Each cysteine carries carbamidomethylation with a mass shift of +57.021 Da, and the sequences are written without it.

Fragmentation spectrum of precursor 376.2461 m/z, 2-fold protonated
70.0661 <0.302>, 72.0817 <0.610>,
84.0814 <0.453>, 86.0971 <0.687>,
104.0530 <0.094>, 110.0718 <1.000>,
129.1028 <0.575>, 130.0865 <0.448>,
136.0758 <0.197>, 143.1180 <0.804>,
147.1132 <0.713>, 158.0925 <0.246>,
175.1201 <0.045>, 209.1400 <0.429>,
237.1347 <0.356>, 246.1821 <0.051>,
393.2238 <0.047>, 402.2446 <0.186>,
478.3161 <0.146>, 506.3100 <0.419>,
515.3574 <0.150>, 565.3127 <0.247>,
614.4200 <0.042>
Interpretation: HVVGIVK, secure, 99%
Modifications: none; Theoretical neutral mass: 750.4752 Da; Cleavages seen: 5 of 6; Taxon: Pseudomonas putida; Observed mass: 750.478 Da
Fragment ions: 110.0718: H immonium, 147.1132: y1, 86.0971: L/I immonium, 72.0817: V immonium, 129.1028: y1-H2O, 84.0814: K-NH3 immonium, 130.0865: y1-NH3, 209.1400: a2, 506.3100: b5, 237.1347: b2, 515.3574: y5, 478.3161: a5, 246.1821: y2, 393.2238: b4, 614.4200: y6

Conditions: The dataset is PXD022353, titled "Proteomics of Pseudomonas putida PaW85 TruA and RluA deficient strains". Sample organism: Pseudomonas putida KT2440. The sample was digested using trypsin. Mass spectrometer: LTQ Orbitrap XL.